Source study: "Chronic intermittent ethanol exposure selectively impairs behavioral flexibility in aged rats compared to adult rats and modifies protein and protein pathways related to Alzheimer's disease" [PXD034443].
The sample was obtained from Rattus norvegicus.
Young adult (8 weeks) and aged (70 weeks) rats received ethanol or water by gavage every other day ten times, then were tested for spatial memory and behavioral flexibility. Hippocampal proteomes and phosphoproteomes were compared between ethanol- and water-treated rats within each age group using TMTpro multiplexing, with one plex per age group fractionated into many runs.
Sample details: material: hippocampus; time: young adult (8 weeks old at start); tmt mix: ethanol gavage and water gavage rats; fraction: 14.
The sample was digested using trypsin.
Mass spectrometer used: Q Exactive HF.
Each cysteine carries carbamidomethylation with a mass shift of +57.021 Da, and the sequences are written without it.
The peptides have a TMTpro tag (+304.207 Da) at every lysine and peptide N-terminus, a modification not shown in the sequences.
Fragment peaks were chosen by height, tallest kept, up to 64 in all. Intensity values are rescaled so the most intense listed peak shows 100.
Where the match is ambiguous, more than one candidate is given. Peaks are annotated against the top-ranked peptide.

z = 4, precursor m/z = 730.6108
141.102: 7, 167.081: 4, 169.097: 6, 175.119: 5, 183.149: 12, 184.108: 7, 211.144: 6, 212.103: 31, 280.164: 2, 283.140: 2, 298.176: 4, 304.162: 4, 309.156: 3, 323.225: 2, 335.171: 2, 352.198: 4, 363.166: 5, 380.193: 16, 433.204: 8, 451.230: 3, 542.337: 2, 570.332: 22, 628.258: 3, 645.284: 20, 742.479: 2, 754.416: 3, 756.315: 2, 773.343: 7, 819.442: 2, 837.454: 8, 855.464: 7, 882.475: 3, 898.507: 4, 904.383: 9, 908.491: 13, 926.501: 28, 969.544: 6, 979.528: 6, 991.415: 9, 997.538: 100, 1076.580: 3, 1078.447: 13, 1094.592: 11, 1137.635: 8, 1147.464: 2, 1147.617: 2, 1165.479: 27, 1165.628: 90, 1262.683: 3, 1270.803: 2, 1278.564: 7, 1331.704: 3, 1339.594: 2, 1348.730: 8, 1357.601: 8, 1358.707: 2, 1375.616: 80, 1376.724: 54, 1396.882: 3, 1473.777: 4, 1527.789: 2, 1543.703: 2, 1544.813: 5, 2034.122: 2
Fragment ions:
y1 175.119
y2 304.162
y3 433.204
y5 645.284
y6 773.343
y7 904.383
y8 991.415
y9 1078.447
y10 1165.479
y11 1278.564
y12 1375.616
y14 1543.703
b3 570.332
b5 754.416
b6 855.464
b7 926.501
b8 997.538
b9 1094.592
b10 1165.628
b11 1262.683
b12 1376.724
b13 1473.777
b14 1544.813
y5-NH3 628.258
y6-NH3 756.315
y10-H2O 1147.464
y12-H2O 1357.601
b6-H2O 837.454
b7-H2O 908.491
b8-H2O 979.528
b9-H2O 1076.580
b10-H2O 1147.617
b12-H2O 1358.707
b14-NH3 1527.789
a3 542.337
a7 898.507
a8 969.544
a10 1137.635
a12 1348.730
internal AP-CO 141.102
internal AP 169.097
internal PL-CO 183.149
internal PN-CO 184.108
internal PL 211.144
internal PN 212.103
internal PLS-H2O 280.164
internal APN 283.140
internal PLS 298.176
internal PNP 309.156
internal PAPN 380.193
Candidates, best first:
- GHAPSTAAPAPNPAPLSSSMQPDEER 99%
PTMs: only the fixed ones; Theoretical neutral mass: 2918.4153 Da; Intensity explained: 95%; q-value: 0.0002; Observed mass: 2918.414 Da; Order taken from the database: G1-A3, P4-S5, P22-D23